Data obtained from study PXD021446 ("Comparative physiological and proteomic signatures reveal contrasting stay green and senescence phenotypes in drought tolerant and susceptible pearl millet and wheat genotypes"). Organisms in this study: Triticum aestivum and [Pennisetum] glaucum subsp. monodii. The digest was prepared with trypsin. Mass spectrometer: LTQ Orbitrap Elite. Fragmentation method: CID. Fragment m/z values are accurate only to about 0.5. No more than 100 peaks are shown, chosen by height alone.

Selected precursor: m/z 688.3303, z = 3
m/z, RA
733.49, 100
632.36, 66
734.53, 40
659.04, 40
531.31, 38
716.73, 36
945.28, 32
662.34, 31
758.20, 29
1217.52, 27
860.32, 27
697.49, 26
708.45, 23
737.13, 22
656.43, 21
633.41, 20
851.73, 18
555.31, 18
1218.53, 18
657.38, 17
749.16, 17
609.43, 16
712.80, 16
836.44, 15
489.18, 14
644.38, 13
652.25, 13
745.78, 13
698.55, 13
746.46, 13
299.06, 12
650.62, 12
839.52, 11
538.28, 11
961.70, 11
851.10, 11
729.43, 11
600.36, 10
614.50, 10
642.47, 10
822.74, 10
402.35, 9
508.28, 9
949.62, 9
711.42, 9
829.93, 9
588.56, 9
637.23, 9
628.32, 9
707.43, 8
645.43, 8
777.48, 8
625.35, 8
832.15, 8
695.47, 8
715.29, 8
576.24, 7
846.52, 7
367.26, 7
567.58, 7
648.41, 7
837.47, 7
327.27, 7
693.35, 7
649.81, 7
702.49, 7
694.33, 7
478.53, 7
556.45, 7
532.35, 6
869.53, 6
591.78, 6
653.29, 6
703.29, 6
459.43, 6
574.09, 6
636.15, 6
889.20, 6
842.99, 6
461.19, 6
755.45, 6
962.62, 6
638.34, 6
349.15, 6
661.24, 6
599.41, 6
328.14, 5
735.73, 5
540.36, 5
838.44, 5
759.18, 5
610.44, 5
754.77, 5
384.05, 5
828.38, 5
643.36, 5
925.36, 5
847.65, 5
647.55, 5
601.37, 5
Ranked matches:
  (carb)-YYGKSSPFEDLTTENLR 0.50
  YYGK(carb)SSPFEDLTTENLR 0.40
The site of the modification is ambiguous.
Neutral mass: 2061.969 Da
Identified fragments (top candidate): 367.26 = y6^2+; 402.35 = y3; 531.31 = y4; 532.35 = y4 isotope; 538.28 = b4-NH3; 555.31 = b4; 556.45 = b4 isotope; 600.36 = b10-H2O^2+; 609.43 = b10^2+; 632.36 = y5; 633.41 = y5 isotope; 659.04 = y11-H2O^2+; 707.43 = b12-H2O^2+; 711.42 = y12^2+ or b6-H2O; 716.73 = b12^2+; 729.43 = b6; 733.49 = y6; 734.53 = y6 isotope; 846.52 = y7; 945.28 = b16^2+; 1217.52 = b10; 1218.53 = b10 isotope